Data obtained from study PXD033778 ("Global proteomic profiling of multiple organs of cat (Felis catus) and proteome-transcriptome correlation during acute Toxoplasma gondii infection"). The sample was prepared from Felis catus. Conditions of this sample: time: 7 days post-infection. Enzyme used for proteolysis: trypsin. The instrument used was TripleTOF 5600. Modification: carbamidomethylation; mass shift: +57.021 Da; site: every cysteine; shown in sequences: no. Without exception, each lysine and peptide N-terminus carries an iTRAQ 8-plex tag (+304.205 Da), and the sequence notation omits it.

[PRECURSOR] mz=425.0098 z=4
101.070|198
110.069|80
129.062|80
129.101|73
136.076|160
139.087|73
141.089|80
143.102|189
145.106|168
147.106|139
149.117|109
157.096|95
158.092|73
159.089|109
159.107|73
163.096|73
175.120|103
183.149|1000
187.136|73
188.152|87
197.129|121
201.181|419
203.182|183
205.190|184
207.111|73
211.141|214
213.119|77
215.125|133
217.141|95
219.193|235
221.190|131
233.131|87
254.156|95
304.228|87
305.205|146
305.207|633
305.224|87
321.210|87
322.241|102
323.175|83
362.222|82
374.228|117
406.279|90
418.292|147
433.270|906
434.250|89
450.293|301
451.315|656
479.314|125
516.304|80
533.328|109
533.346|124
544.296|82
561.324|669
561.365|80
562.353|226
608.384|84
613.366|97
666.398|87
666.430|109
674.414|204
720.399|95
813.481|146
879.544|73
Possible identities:
1) QQIPIFSQK [firm, 99%]
Modifications: only the fixed ones | Elemental formula: C64[13C]14H129N19[15N]2O20 | Bonds covered: 6 of 8 | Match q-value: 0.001 | Species: Felis catus | Neutral mass: 1696.010 Da
Annotation: 101.070 [imm. Q]; 433.270 [b(1)]; 451.315 [y(1)]; 533.328 [a(2)]; 544.296 [b(2)-NH3]; 561.324 [b(2)]; 561.365 [y(2)-H2O]; 562.353 [y(2)-NH3]; 666.398 [y(3)]; 674.414 [b(3)]; 813.481 [y(4)]